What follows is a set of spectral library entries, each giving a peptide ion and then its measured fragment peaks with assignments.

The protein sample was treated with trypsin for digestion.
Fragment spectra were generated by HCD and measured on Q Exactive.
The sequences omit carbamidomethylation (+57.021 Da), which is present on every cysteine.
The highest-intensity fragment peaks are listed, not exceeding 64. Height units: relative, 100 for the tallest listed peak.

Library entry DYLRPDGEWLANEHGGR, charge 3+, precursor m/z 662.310
143.117	4	?
147.112	4	?
157.133	4	?
159.091	30	Imm-W
175.118	12	y1
185.164	4	?
213.613	6	y4++
251.102	6	a2
272.171	4	?
289.160	13	y3
335.155	4	y6++
345.223	14	?
356.683	6	?
360.196	5	?
370.674	10	y7++
414.195	6	?
426.219	17	y4
427.217	8	y8++
447.203	4	?
455.715	10	?
485.234	7	?
491.237	5	?
492.711	6	?
507.231	4	?
530.266	7	b4-H2O
540.313	9	?
540.813	39	?
548.281	5	b4
552.757	5	?
555.260	9	y5
566.754	8	b9++
582.251	5	?
594.264	18	?
599.275	14	?
623.292	6	b10++
643.339	100	?
656.635	12	parent-NH3+++
659.310	5	?
669.303	28	y6
695.333	4	?
700.324	4	?
712.360	7	?
716.327	9	?
723.308	11	y7-NH3
724.298	4	?
740.340	47	y7
760.358	6	b6
773.351	22	?
780.326	17	?
824.372	4	?
837.349	44	?
841.403	6	?
853.422	13	y8
910.422	10	?
920.419	9	?
928.430	4	?
946.422	37	b8
981.461	7	?
984.413	15	?
999.468	8	?
1116.524	4	?
1132.500	31	b9
1142.483	5	?
1245.580	6	b10
ID confidence: 99%